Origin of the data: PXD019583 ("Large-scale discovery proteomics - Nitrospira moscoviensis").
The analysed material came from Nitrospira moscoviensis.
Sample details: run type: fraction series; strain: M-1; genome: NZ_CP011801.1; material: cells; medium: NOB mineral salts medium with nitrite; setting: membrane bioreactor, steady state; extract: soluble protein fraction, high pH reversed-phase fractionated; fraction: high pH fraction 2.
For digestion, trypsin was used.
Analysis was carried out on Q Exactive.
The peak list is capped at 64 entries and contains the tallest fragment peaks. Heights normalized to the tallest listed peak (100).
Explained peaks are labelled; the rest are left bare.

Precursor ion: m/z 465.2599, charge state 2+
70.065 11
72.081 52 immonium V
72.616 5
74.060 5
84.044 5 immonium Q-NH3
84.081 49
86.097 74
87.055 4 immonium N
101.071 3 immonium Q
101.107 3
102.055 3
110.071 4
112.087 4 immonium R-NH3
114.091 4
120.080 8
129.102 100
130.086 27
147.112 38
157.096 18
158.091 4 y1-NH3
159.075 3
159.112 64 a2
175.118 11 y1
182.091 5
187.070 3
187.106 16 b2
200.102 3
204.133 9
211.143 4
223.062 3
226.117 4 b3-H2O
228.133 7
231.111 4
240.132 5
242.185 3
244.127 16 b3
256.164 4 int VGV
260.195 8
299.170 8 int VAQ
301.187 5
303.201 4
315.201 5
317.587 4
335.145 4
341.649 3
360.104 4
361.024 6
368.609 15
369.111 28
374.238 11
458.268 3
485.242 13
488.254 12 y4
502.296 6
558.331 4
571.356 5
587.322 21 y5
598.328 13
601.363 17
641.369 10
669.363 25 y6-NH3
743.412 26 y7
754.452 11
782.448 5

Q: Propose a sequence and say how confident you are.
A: SVGVVAQNR (firm)

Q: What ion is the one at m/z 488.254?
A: The m/z 488.254 peak is y4, meaning the last 4 residues (AQNR), charge 1+.

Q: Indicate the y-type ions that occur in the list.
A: y1, y4, y5 and y7.

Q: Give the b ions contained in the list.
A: b2 and b3.

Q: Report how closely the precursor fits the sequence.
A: Calc. m/z 465.2618, error -4.1 ppm.